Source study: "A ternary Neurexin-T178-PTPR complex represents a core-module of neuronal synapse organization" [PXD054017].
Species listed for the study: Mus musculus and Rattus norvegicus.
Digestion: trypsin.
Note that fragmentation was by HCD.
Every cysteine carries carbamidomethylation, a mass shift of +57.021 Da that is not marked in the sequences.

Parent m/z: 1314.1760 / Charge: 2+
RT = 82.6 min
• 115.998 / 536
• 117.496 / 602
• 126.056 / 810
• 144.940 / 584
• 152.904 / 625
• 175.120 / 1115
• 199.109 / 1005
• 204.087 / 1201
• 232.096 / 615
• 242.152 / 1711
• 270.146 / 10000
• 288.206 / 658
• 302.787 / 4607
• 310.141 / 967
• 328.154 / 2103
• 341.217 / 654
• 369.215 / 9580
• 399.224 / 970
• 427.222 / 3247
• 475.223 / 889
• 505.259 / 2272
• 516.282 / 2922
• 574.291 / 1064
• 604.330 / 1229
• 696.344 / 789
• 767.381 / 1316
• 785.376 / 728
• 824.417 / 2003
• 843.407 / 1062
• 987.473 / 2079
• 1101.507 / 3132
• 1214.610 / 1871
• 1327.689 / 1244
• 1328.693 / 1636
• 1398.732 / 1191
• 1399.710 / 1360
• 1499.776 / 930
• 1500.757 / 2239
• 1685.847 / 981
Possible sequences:
* AGLILPTELWTAM(+15.99)LNYGYVGCIR 90%
Precursor error: +3.3 ppm | Intensity explained: 28% | Bonds covered: 10 of 22 | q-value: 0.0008
Fragment ions:
| m/z | ion |
|---|---|
| 175.120 | y1 |
| 242.152 | b3 |
| 288.206 | y2 |
| 310.141 | PTE-H2O internal |
| 328.154 | PTE internal |
| 505.259 | y4 |
| 604.330 | y5 |
| 767.381 | y6 |
| 824.417 | y7 |
| 987.473 | y8 |
| 1101.507 | y9 |
| 1214.610 | y10 |